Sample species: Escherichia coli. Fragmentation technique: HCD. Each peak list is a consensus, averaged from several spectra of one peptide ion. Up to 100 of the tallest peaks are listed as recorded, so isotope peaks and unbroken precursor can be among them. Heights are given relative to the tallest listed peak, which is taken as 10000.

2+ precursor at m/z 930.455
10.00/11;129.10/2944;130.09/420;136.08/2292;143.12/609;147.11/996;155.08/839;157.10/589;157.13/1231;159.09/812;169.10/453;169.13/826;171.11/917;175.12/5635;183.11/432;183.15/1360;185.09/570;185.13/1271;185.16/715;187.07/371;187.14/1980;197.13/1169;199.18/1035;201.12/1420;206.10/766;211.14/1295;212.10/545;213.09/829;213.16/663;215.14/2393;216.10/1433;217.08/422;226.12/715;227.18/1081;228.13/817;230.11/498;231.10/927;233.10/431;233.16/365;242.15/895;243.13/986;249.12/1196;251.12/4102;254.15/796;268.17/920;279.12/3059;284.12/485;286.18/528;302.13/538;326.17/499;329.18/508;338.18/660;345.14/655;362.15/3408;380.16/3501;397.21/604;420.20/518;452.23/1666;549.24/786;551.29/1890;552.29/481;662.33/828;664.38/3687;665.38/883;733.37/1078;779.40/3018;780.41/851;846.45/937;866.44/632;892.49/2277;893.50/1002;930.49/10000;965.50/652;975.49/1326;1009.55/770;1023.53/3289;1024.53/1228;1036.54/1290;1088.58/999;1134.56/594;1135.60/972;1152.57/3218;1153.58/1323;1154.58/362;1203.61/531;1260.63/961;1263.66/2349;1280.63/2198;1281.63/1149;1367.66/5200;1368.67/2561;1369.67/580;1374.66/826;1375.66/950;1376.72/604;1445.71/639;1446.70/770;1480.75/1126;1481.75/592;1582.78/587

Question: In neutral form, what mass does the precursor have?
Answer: Mass (neutral) 1858.895 Da, computed as (m/z − 1.00728) × 2.

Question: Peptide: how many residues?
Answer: The peptide is 15 residues long.

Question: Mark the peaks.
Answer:
ion	m/z
y(1) +R	175.12
y(2) +Y	338.18
y(3) +N	452.23
y(4) +V	551.29
y(5) +I	664.38
y(6) +D	779.40
y(7) +L	892.49
y(8) +M	1023.53
y(9) +E	1152.57
y(10) +Q	1280.63
y(11) +S	1367.66
y(12) +L	1480.75
b(2) +MF	279.12
b(3) +T	380.16
y(9)-H2O	1134.56
b(3)-H2O	362.15
a(2)	251.12
int LS-H2O	183.11
int IV-CO	185.16
int TL-CO	187.14
int TL-H2O	197.13
int LS	201.12
int IV	213.16
int TL	215.14
int SQ	216.10
int FT	249.12
int LSQ	329.18
int SQE	345.14
immonium Y	136.08
y(4) 13C	552.29
y(5) 13C	665.38
y(6) 13C	780.41
y(7) 13C	893.50
y(8) 13C	1024.53
y(9) 13C	1153.58
y(9) 13C2	1154.58
y(10) 13C	1281.63
y(11) 13C	1368.67
y(11) 13C2	1369.67
y(12) 13C	1481.75

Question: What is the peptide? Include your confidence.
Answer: MFTLSQEMLDIVNYR
Probability correct: 0.99

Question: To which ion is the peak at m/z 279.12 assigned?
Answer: You are looking at b(2) at m/z 279.12, which corresponds to the first 2 residues (MF), charge 1+.

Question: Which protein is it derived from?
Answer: Transcriptional activator protein NhaR (nhaR, P0A9G2), residues 76 to 90.

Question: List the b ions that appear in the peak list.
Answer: b2 and b3.

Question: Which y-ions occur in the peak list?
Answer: y1, y2, y3, y4, y5, y6, y7, y8, y9, y10, y11 and y12.